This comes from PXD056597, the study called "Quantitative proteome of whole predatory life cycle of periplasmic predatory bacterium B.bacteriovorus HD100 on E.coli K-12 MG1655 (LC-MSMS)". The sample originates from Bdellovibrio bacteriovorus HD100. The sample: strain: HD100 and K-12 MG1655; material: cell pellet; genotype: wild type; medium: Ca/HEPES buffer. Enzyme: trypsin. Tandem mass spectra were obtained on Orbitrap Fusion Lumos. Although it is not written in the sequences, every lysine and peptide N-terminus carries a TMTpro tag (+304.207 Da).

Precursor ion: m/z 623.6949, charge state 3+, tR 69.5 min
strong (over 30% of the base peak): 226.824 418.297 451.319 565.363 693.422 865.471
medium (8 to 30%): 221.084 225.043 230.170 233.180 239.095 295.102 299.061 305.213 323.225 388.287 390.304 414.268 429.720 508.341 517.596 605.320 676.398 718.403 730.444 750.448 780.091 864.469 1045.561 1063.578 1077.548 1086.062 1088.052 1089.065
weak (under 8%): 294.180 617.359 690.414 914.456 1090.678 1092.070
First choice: LFQGDPTLQNK (99%)
Elemental formula: C72[13C]14H139N17[15N]4O24; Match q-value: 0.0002; Stretches of unproven order: P6-T7, L8-N10
Assigned peaks:
intact tag 305.21
a1 390.30
b1 418.30
y1 451.32
b2 565.36
b3-NH3 676.40
b3 693.42
b4 750.45
b5 865.47
b7-H2O 1045.56
b7 1063.58